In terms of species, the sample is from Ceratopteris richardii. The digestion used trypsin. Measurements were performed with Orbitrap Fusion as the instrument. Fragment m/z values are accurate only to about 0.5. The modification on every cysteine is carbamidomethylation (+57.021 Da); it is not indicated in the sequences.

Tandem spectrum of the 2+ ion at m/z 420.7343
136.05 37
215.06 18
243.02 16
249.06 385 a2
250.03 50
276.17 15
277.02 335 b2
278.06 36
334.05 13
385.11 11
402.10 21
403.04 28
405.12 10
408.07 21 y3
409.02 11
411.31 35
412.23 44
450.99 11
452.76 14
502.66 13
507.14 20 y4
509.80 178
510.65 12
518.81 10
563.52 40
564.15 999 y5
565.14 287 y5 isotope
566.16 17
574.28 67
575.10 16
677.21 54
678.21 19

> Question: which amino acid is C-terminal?
K (lysine).

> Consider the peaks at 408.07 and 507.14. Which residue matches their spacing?
It works out to 99.07, which fits valine (V) (residue mass 99.07).

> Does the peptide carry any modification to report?
No, nothing to report.

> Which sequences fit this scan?
YLGVNFK
Certainty: strong, 95%